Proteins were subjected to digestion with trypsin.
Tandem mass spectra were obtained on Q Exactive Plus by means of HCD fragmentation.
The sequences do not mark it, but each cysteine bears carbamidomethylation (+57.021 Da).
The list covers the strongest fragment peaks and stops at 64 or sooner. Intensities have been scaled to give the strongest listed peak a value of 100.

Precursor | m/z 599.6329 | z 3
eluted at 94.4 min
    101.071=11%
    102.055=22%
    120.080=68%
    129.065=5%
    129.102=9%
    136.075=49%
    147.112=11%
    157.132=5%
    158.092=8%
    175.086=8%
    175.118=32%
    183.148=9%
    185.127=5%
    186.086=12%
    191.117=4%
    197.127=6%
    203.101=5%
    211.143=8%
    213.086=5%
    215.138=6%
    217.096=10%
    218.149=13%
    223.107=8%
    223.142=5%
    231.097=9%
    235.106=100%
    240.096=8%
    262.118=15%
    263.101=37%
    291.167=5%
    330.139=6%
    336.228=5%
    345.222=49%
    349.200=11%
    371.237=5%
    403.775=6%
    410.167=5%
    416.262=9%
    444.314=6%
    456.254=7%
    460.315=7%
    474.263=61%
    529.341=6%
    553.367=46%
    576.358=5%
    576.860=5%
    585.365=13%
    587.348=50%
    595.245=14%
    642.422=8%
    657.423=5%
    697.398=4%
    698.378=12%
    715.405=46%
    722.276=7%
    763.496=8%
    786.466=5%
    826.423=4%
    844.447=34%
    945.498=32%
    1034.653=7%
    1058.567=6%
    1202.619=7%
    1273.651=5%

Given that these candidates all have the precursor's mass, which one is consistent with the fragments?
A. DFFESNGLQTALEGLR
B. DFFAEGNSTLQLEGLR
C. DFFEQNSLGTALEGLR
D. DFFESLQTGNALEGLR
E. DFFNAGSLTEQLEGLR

E, which is DFFNAGSLTEQLEGLR.

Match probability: 0.99
Peak annotations:
y1 175.12
y3 345.22
y4 474.26
y5 587.35
y6 715.41
y7 844.45
y8 945.50
y9 1058.57
y11 1202.62
b2 263.10
b3 410.17
b5 595.25
y1-NH3 158.09
y4-H2O 456.25
y6-H2O 697.40
y6-NH3 698.38
y6-H2O++ 349.20
b7-NH3 722.28
a2 235.11
internal AG 129.07
internal NA 186.09
internal LT-H2O 197.13
internal TE-CO 203.10
internal TE-H2O 213.09
internal LT 215.14
internal TE 231.10
internal FN 262.12
internal NAGS 330.14
immonium Q 101.07
immonium E 102.06
immonium F 120.08